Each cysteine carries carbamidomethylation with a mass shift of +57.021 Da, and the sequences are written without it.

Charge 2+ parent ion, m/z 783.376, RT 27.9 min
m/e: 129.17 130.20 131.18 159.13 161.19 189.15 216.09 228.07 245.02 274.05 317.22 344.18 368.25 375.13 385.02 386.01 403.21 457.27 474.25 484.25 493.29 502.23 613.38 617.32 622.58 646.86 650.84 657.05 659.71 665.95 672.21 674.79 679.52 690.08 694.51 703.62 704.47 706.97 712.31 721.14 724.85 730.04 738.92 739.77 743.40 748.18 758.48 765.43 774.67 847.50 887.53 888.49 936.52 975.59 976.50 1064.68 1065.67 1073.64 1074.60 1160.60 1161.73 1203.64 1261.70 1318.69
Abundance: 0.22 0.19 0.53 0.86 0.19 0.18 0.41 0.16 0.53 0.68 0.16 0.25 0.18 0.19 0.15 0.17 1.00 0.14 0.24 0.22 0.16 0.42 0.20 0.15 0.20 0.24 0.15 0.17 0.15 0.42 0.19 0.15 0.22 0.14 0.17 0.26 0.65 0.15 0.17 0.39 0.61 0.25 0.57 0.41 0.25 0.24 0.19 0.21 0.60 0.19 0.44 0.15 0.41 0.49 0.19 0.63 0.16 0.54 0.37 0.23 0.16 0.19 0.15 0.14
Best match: SADEVKKEWSTSGAA
Reliability: 99%
Modified residues: none
Chemical formula: C66H104N18O26
Calculated mass: 1564.7369 Da
Intensity explained: 49%
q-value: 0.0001
Neutral mass: 1564.737 Da
Residues whose order the peaks leave open: S1-A2, S12-G13
Peak labels:
131.18 → a2+
161.19 → y2+
274.05 → b3+
375.13 → a4+
403.21 → b4+
474.25 → a5+
484.25 → b5-H2O+
493.29 → y6+
502.23 → b5+
613.38 → b6-NH3+
646.86 → y12++
704.47 → y13++
738.92 → b14++
758.48 → b7+
774.67 → prec-H2O++
887.53 → b8+
888.49 → b8+ 13C
936.52 → y9+
1064.68 → y10+
1065.67 → y10+ 13C
1073.64 → b9+
1074.60 → b9+ 13C
1160.60 → b10+
1161.73 → b10+ 13C
1261.70 → b11+

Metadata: Organism: Methylorubrum extorquens PA1. The sample: strain: PA1; material: bacterial cells; setting: in planta (Arabidopsis thaliana phyllosphere). Digestion protease: trypsin. The measurements used Orbitrap Fusion as the mass spectrometer and HCD for fragmentation. Fragment tolerance: 0.5 m/z.